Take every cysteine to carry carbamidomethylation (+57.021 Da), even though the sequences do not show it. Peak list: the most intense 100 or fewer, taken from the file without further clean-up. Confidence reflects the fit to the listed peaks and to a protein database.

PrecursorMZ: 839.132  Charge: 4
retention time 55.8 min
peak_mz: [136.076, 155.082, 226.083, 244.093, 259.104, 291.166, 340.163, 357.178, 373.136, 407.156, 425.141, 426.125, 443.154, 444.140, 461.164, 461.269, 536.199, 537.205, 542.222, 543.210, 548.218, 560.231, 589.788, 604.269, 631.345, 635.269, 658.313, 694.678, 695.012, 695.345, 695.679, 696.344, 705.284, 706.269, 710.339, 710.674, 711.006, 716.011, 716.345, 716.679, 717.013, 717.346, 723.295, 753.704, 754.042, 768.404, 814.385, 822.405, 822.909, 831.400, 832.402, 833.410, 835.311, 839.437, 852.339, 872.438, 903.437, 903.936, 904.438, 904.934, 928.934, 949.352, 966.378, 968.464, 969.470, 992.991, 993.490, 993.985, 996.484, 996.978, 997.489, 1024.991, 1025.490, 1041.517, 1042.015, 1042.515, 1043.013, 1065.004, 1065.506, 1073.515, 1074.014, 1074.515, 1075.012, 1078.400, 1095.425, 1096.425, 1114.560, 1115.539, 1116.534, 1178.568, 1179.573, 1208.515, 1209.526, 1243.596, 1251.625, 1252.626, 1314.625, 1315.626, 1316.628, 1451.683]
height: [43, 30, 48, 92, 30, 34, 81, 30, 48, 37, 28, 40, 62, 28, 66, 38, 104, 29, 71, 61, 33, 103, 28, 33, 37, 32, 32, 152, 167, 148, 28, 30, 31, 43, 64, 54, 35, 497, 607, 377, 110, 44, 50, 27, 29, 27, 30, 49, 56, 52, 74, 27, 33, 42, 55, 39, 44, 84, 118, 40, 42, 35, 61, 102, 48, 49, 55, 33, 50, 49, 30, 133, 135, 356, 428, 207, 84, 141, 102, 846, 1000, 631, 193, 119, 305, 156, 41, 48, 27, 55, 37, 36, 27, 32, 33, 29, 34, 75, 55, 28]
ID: SGNSDVYENEIPGGQYTNLHFQAHSM(+15.99)GLGSK [firm, 99%]
Molecular formula: C143H213N41O51S; Monoisotopic mass: 3352.5055 Da; Intensity explained: 87%; Cleavages seen: 18 of 30; Measured neutral mass: 3352.499 Da
Fragment assignments: imm Y at 136.08, int PG at 155.08, int EN-H2O at 226.08, int EN at 244.09, b3 at 259.10, y3 at 291.17, int PGGQ at 340.16, int NEI at 357.18, int ENE at 373.14, int YEN at 407.16, b5-H2O at 443.15, b5-NH3 at 444.14, b5 at 461.16, y5 at 461.27, int YENE at 536.20, int YENE M+1 at 537.21, b6-H2O at 542.22, b6-NH3 at 543.21, b6 at 560.23, y11^2 at 589.79, y7-CH4SO at 631.35, y12^2 at 658.31, b7-H2O at 705.28, b7-NH3 at 706.27, y20^3 at 716.01, y20^3 M+1 at 716.35, y20^3 M+2 at 716.68, y20^3 M+3 at 717.01, b7 at 723.30, y21^3 at 753.70, y21^3 M+1 at 754.04, y8-CH4SO at 768.40, y8-H2O at 814.39, y15^2 at 822.41, y15^2 M+1 at 822.91, y8 at 832.40, y8 M+1 at 833.41, b8-NH3 at 835.31, y9-CH4SO at 839.44, b8 at 852.34, y9 at 903.44, y16^2 at 903.94, y16^2 M+1 at 904.44, y16^2 M+2 at 904.93, b9-NH3 at 949.35, b9 at 966.38, y19-CH4SO^2 at 992.99, y19-CH4SO^2 M+1 at 993.49, y19-CH4SO^2 M+2 at 993.99, y18^2 at 996.48, y18^2 M+1 at 996.98, y19^2 at 1024.99, y19^2 M+1 at 1025.49, y20-CH4SO^2 at 1041.52, y20-CH4SO^2 M+1 at 1042.02, y20-CH4SO^2 M+2 at 1042.52, y20-CH4SO^2 M+3 at 1043.01, y20-NH3^2 at 1065.00, y20-NH3^2 M+1 at 1065.51, y20^2 at 1073.52, y20^2 M+1 at 1074.01, y20^2 M+2 at 1074.52, y20^2 M+3 at 1075.01, b10-NH3 at 1078.40, b10 at 1095.43, b10 M+1 at 1096.43, y11-CH4SO at 1114.56, y11 at 1178.57, y11 M+1 at 1179.57, b11 at 1208.52, b11 M+1 at 1209.53, y12-CH4SO at 1251.63, y12-CH4SO M+1 at 1252.63, y12 at 1315.63, y12 M+1 at 1316.63

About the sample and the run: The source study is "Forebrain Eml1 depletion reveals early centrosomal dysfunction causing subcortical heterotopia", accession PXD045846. Sample source (organism): Mus musculus. The sample: strain: Neuro2A; material: cells; genotype: BioID-EML1 T243A mutant; treatment: biotin; dose: 0.05 mM; extract: streptavidin pull-down of biotinylated proteins. Peptides were produced with trypsin as the protease. Fragmentation was carried out by HCD, with Q Exactive as the instrument.